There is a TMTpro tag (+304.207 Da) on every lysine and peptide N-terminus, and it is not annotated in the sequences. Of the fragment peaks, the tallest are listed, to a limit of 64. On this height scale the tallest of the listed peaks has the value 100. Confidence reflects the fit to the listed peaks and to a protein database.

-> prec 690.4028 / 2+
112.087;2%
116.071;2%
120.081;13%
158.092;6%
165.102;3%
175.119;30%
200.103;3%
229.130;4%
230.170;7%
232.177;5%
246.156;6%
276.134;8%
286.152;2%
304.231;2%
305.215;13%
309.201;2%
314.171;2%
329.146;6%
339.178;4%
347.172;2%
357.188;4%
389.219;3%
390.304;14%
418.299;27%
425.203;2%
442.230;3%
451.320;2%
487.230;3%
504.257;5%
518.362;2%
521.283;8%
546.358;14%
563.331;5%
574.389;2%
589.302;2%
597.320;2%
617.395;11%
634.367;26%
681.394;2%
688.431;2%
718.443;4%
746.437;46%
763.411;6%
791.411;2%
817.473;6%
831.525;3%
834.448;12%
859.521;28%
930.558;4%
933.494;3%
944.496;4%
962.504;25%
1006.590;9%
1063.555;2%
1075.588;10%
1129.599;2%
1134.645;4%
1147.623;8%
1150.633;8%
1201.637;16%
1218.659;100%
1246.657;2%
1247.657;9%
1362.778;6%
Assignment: LQAEIFQAR (99%)
Modifications: only the fixed ones; Precursor mass error: +1.2 ppm; Protein's organism: Mus musculus; Neutral mass: 1378.791 Da
Peak annotations:
| m/z | ion |
|---|---|
| 175.119 | y1+ |
| 246.156 | y2+ |
| 521.283 | y4+ |
| 634.367 | y5+ |
| 763.411 | y6+ |
| 834.448 | y7+ |
| 962.504 | y8+ |
| 418.299 | b1+ |
| 546.358 | b2+ |
| 617.395 | b3+ |
| 746.437 | b4+ |
| 859.521 | b5+ |
| 1006.590 | b6+ |
| 1134.645 | b7+ |
| 158.092 | y1-NH3+ |
| 229.130 | y2-NH3+ |
| 357.188 | y3-NH3+ |
| 504.257 | y4-NH3+ |
| 944.496 | y8-H2O+ |
| 390.304 | a1+ |
| 518.362 | a2+ |
| 718.443 | a4+ |
| 831.525 | a5+ |
| 681.394 | prec-H2O++ |
| 200.103 | QA internal |
| 276.134 | FQ internal |
| 314.171 | AEI internal |
| 329.146 | QAE internal |
| 347.172 | FQA internal |
| 389.219 | IFQ internal |
| 442.230 | QAEI internal |
| 112.087 | immonium R-NH3 |
| 120.081 | immonium F |
| 305.215 | tag ion |

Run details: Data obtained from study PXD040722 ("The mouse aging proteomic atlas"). The material is from Mus musculus. Sample conditions: strain: C57BL/6J; genotype: wild type; mixed in run: ages 6, 15, 24 and 30 months. Enzyme: trypsin. Measurements were performed with Orbitrap Fusion Lumos as the instrument.